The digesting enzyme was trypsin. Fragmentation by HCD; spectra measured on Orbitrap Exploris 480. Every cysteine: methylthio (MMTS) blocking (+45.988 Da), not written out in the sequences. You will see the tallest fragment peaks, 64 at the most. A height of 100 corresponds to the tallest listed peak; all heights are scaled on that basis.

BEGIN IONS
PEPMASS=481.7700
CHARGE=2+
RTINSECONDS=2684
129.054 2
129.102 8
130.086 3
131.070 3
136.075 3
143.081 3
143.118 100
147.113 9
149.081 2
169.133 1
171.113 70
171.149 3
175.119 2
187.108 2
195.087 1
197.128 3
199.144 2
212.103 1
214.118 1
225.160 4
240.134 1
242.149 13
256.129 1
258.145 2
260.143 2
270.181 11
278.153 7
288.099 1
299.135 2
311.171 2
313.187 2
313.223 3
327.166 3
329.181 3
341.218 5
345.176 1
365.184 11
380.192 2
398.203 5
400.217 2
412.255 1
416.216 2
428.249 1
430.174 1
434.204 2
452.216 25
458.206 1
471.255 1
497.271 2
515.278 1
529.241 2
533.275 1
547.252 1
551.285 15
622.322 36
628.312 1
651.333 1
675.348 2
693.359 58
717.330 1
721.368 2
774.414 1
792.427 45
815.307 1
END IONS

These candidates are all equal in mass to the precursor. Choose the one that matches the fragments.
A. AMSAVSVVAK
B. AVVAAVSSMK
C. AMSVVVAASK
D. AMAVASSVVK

Pick B, AVVAAVSSMK.

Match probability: 99%
What each peak is: y1-H2O at 129.102, y1-NH3 at 130.086, internal AA at 143.081, a2 at 143.118, y1 at 147.113, b2 at 171.113, internal VV-CO at 171.149, internal VS at 187.108, internal VV at 199.144, internal AVS-H2O at 240.134, internal VAA at 242.149, internal AVS at 258.145, y2-H2O at 260.143, b3 at 270.181, y2 at 278.153, a4 at 313.223, internal AAVS at 329.181, b4 at 341.218, internal AVSS at 345.176, y3 at 365.184, b5 at 412.255, y4-H2O at 434.204, y4 at 452.216, y5-H2O at 533.275, y5 at 551.285, y6 at 622.322, y7-H2O at 675.348, y7 at 693.359, y8-H2O at 774.414, y8 at 792.427